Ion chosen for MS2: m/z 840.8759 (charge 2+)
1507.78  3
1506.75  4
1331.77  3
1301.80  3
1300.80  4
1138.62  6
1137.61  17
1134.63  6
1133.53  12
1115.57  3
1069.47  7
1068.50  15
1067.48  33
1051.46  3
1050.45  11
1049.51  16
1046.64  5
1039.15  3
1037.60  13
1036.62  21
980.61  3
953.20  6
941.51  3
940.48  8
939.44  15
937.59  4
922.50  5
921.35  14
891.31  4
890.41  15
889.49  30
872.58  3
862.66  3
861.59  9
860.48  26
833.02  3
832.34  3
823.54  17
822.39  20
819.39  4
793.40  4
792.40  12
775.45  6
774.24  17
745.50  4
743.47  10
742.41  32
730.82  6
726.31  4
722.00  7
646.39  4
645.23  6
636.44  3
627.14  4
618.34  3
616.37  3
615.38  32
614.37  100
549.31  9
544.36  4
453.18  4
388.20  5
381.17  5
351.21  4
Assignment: GYC[Carbamidomethyl]YTFFQPENVR - 99%
Modifications: carbamidomethylation on C3
Chemical formula: C77H105N19O22S
Precursor mass error: -1.8 ppm
Matched intensity: 67%
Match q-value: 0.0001
Protein's organism: Trypanosoma brucei
Order not fixed by the main ion series: G1-C3, P9-E10, N11-V12
Fragment assignments:
1507.78  3 (b12 13C)
1506.75  4 (b12)
1331.77  3 (unknown)
1301.80  3 (y10 13C)
1300.80  4 (y10)
1138.62  6 (y9 13C)
1137.61  17 (y9)
1134.63  6 (unknown)
1133.53  12 (unknown)
1115.57  3 (unknown)
1069.47  7 (unknown)
1068.50  15 (b8 13C)
1067.48  33 (b8)
1051.46  3 (unknown)
1050.45  11 (unknown)
1049.51  16 (b8-H2O)
1046.64  5 (unknown)
1039.15  3 (unknown)
1037.60  13 (y8 13C)
1036.62  21 (y8)
980.61  3 (unknown)
953.20  6 (unknown)
941.51  3 (unknown)
940.48  8 (b7 13C)
939.44  15 (b7)
937.59  4 (unknown)
922.50  5 (b7-H2O 13C)
921.35  14 (b7-H2O)
891.31  4 (unknown)
890.41  15 (y7 13C)
889.49  30 (y7)
872.58  3 (unknown)
862.66  3 (unknown)
861.59  9 (unknown)
860.48  26 (unknown)
833.02  3 (unknown)
832.34  3 (unknown)
823.54  17 (unknown)
822.39  20 (unknown)
819.39  4 (unknown)
793.40  4 (b6 13C)
792.40  12 (b6)
775.45  6 (unknown)
774.24  17 (b6-H2O)
745.50  4 (unknown)
743.47  10 (y6 13C)
742.41  32 (y6)
730.82  6 (unknown)
726.31  4 (unknown)
722.00  7 (unknown)
646.39  4 (unknown)
645.23  6 (b5)
636.44  3 (unknown)
627.14  4 (unknown)
618.34  3 (unknown)
616.37  3 (unknown)
615.38  32 (y5 13C)
614.37  100 (y5)
549.31  9 (unknown)
544.36  4 (b4)
453.18  4 (unknown)
388.20  5 (y3)
381.17  5 (b3)
351.21  4 (unknown)

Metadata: Sample from Trypanosoma brucei brucei TREU927. Recorded for this sample: strain: TREU927; material: affinity-purified mitoribosomal small subunit assembly intermediate. The protein sample was treated with trypsin for digestion. Instrument used: LTQ Orbitrap Elite. MS2 resolution: low (0.5 m/z tolerance).